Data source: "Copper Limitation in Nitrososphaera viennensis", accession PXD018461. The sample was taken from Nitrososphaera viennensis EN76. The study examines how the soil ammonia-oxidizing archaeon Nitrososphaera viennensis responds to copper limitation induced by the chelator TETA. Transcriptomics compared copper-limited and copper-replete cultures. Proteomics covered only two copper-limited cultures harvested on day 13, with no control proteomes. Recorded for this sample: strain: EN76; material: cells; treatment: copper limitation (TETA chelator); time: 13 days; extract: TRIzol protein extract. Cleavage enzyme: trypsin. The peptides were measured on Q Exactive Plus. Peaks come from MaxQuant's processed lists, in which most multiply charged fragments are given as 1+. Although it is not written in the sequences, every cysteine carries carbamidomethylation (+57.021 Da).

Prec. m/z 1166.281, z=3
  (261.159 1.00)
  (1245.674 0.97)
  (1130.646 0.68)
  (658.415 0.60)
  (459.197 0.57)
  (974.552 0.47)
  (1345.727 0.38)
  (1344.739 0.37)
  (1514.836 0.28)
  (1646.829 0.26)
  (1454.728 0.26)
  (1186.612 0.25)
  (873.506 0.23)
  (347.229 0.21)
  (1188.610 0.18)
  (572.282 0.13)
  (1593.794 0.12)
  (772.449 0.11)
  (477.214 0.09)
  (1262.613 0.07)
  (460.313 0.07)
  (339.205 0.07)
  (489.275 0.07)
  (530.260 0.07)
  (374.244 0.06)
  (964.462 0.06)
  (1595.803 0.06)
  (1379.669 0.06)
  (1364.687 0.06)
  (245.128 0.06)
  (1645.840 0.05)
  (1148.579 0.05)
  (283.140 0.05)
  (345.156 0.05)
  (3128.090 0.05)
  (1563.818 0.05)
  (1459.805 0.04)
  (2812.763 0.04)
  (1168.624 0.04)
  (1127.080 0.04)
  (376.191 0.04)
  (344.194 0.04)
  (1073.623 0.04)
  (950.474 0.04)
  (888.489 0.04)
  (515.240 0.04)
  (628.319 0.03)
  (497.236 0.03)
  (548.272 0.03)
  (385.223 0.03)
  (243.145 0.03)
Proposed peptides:
- IFLDTANLDSIKKYNDMGLVDGVTTNPTLLSK (0.99)
Mods: none | Intensity explained: 63% | Backbone bonds with an ion: 16 of 31 | Taxon: Nitrososphaera viennensis | Observed mass: 3495.821 Da | Order taken from the database: I1-F2, T5-L8, D9-K13, Y14-M17, G18-L19, P27-T28, L30-K32
Fragment annotation:
- 243.145: b2-H2O
- 261.159: b2
- 347.229: y3
- 374.244: b3
- 460.313: y4
- 489.275: b4
- 658.415: y6
- 772.449: y7
- 873.506: y8
- 888.489: b8
- 974.552: y9
- 1073.623: y10
- 1130.646: y11
- 1186.612: b11-NH3
- 1245.674: y12
- 1344.739: y13
- 1459.805: b13
- 1514.836: y15